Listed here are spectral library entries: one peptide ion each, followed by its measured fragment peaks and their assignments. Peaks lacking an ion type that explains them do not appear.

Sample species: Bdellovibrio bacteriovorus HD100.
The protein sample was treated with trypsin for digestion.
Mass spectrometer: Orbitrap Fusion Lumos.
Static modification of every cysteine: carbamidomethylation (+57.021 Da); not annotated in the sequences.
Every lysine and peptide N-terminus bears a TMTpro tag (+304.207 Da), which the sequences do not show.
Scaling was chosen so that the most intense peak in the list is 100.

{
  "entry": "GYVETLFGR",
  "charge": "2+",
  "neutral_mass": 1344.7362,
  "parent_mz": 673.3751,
  "msms": {"215.1132": [15, "y2-NH3+"], "232.1397": [15, "y2+"], "305.2134": [24, "whole tag"], "330.1636": [9, "int. VET"], "362.1812": [34, "y3-NH3+"], "362.2334": [26, "b1+"], "379.2079": [23, "y3+"], "492.2909": [15, "y4+"], "497.3014": [14, "a2+"], "525.2983": [43, "b2+"], "575.3265": [8, "y5-H2O+"], "593.3386": [100, "y5+"], "596.3745": [8, "a3+"], "624.3659": [57, "b3+"], "664.3652": [20, "p-H2O++"], "722.3817": [28, "y6+"], "725.4102": [7, "a4+"], "753.4080": [76, "b4+"], "821.4495": [28, "y7+"], "836.4423": [34, "b5-H2O+"], "854.4546": [77, "b5+"], "939.5452": [9, "a6+"], "949.5270": [18, "b6-H2O+"], "967.5392": [32, "b6+"], "984.5131": [18, "y8+"]}
}
Confidence: near certain

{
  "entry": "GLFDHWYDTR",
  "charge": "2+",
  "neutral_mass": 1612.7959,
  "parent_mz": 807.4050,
  "msms": {"259.1390": [3, "y2-NH3+"], "276.1662": [84, "y2+"], "305.2129": [2, "whole tag"], "324.1439": [5, "int. HW"], "362.2340": [4, "b1+"], "391.1892": [4, "y3+"], "437.7402": [13, "b5++"], "447.3275": [2, "a2+"], "475.3166": [8, "b2+"], "530.7787": [4, "b6++"], "537.2305": [3, "y4-NH3+"], "554.2530": [3, "y4+"], "602.2330": [3, "int. DHWY"], "622.3819": [3, "b3+"], "669.8226": [3, "b8++"], "720.3503": [4, "b9++"], "737.4146": [40, "b4+"], "740.3313": [5, "y5+"], "798.3968": [3, "p-H2O++"], "798.8903": [3, "p-NH3++"], "846.4746": [3, "a5+"], "860.3593": [5, "y6-NH3+"], "874.4734": [10, "b5+"], "877.3933": [100, "y6+"], "992.4192": [4, "y7+"], "1139.4832": [5, "y8+"], "1338.6373": [18, "b8+"]}
}
Confidence: near certain

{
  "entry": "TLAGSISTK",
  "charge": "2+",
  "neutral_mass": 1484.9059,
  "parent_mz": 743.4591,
  "msms": {"305.2147": [35, "whole tag"], "378.2678": [9, "a1+"], "406.2615": [73, "b1+"], "451.3184": [51, "y1+"], "491.3508": [11, "a2+"], "501.3356": [10, "b2-H2O+"], "519.3464": [56, "b2+"], "552.3666": [40, "y2+"], "562.3882": [7, "a3+"], "590.3831": [53, "b3+"], "639.3994": [100, "y3+"], "647.4043": [32, "b4+"], "706.4383": [7, "a5+"], "716.4312": [12, "b5-H2O+"], "734.4385": [76, "b5+"], "752.4827": [25, "y4+"], "819.5293": [9, "a6+"], "829.5105": [22, "b6-H2O+"], "839.5165": [23, "y5+"], "847.5241": [37, "b6+"], "896.5359": [69, "y6+"], "934.5536": [28, "b7+"], "967.5739": [52, "y7+"], "1017.5909": [12, "b8-H2O+"], "1035.6062": [13, "b8+"], "1080.6531": [40, "y8+"]}
}
Confidence: near certain

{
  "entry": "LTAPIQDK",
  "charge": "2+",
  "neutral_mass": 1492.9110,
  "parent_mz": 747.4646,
  "msms": {"305.2141": [52, "whole tag"], "390.3039": [37, "a1+"], "418.2983": [100, "b1+"], "451.3201": [95, "y1+"], "454.2292": [10, "int. PIQD"], "519.3456": [74, "b2+"], "562.3893": [16, "a3+"], "566.3465": [33, "y2+"], "572.3740": [16, "b3-H2O+"], "590.3834": [88, "b3+"], "677.3806": [12, "y3-NH3+"], "687.4352": [9, "b4+"], "694.4048": [39, "y3+"], "800.5204": [19, "b5+"], "904.5423": [83, "y5+"], "928.5803": [10, "b6+"], "975.5819": [22, "y6+"], "1043.6112": [18, "b7+"], "1076.6257": [27, "y7+"]}
}
Confidence: near certain